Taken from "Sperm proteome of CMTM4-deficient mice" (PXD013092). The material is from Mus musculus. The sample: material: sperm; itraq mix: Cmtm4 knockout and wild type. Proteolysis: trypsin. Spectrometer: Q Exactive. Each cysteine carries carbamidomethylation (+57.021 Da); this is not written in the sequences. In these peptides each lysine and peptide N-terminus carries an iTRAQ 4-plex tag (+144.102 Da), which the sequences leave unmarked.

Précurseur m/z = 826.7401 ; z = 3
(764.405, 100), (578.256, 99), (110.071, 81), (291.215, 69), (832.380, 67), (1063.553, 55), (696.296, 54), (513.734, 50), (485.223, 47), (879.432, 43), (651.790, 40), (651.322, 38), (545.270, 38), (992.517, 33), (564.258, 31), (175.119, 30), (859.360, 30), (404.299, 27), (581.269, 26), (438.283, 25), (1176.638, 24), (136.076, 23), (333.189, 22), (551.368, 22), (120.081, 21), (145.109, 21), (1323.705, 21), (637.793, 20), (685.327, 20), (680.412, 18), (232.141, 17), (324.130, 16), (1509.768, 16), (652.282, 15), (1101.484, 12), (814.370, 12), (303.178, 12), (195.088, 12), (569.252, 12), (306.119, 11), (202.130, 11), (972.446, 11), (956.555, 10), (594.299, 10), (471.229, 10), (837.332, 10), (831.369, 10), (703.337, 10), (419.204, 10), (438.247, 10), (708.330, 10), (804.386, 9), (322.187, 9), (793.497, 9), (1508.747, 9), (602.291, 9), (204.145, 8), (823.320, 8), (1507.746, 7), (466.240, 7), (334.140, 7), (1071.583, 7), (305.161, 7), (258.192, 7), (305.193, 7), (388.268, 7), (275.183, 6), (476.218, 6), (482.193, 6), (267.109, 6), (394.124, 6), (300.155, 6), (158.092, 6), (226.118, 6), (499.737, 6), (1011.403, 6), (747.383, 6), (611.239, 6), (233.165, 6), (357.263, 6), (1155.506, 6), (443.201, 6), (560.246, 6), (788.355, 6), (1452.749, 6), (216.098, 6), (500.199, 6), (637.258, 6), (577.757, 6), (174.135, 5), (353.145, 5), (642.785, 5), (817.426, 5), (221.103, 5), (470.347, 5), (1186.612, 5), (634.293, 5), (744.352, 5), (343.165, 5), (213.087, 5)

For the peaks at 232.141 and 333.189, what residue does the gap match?
Peak-to-peak difference 101.048; matches threonine (T), residue mass 101.048.

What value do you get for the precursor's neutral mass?
2477.198 Da, the result of (m/z minus 1.00728) times 3.

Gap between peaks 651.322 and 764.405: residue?
Delta = 113.083; match: leucine or isoleucine (L/I) (residue mass 113.084).

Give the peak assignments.
110.071 = immonium H, 120.081 = immonium F, 145.109 = intact tag, 158.092 = y1-NH3, 175.119 = y1, 195.088 = int. HG, 204.145 = a1, 213.087 = int. PD, 216.098 = int. TN, 232.141 = b1, 267.109 = int. EH, 300.155 = int. ALD, 305.161 = y2-NH3, 305.193 = a2, 306.119 = int. EHG-H2O, 322.187 = y2, 324.130 = int. EHG, 333.189 = b2, 334.140 = int. GEF, 419.204 = y3-NH3, 476.218 = b8-H2O 2+, 485.223 = b8 2+, 500.199 = int. PDGTE, 513.734 = b9 2+, 545.270 = b4, 569.252 = b10-H2O 2+, 578.256 = b10 2+, 594.299 = y5, 602.291 = b5, 634.293 = y6-NH3, 637.258 = int. PDGTEH, 642.785 = b11-H2O 2+, 651.322 = y6, 651.790 = b11 2+, 685.327 = b6-H2O, 703.337 = b6, 708.330 = b12 2+, 747.383 = y7-NH3, 764.405 = y7, 804.386 = a7, 814.370 = b7-H2O, 832.380 = b7, 879.432 = y8, 992.517 = y9, 1063.553 = y10, 1155.506 = b10, 1176.638 = y11, 1323.705 = y12, 1452.749 = y13, 1509.768 = y14

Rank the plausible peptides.
1. STPDGTEHGEFLALDLGGTNFR, probability 0.99